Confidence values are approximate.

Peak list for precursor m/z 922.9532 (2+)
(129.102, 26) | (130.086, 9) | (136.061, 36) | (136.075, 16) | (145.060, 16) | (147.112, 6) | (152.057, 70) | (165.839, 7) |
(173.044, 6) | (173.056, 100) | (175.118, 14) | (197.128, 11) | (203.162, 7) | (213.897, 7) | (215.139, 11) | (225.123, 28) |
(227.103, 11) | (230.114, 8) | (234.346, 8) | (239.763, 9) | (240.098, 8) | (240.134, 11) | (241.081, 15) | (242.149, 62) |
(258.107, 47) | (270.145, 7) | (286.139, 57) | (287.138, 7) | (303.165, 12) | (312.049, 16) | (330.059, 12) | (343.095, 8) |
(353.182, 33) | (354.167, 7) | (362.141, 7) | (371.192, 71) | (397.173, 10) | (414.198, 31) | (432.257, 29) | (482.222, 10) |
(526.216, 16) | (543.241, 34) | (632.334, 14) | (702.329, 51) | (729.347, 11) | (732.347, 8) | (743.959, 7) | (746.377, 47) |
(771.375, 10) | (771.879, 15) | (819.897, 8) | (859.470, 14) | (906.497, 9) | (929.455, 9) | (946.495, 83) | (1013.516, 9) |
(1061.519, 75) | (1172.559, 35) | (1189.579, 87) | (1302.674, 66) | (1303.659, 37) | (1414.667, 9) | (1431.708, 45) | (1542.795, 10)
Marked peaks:
  147.112 y1
  432.257 y3
  632.334 y5
  746.377 y6
  859.470 y7
  946.495 y8
  1061.519 y9
  1189.579 y10
  1302.674 y11
  1431.708 y12
  173.056 b1
  286.139 b2
  414.198 b3
  543.241 b4
  129.102 y1-H2O
  130.086 y1-NH3
  729.347 y6-NH3
  1172.559 y10-NH3
  1414.667 y12-NH3
  771.375 y13-H2O(2+)
  771.879 y13-NH3(2+)
  397.173 b3-NH3
  526.216 b4-NH3
  145.060 a1
  230.114 internal QE-CO
  240.098 internal QE-H2O
  242.149 internal LQ
  258.107 internal QE
  353.182 internal LQE-H2O
  371.192 internal LQE
Candidate peptides:
  [+43.0058]-ELQELQDSLNAEREK, 0.99
Modified residues: carbamylation on the N-terminus
Calculated monoisotopic mass: 1843.8912 Da
Cleavages seen: 12 of 14
Protein: Nucleoprotein TPR (TPR, P12270)
Residues: 1234-1248
Species: Homo sapiens
Neutral mass: 1843.892 Da

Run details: Organism of origin: Homo sapiens. Sample details: material: lung tissue; clinical group: lung squamous cell carcinoma tumor; method: label-free LC-MS/MS, Q Exactive, basic reversed-phase fractionation; fraction: bRPLC fraction 05. For digestion, trypsin was used. Fragmentation type: HCD.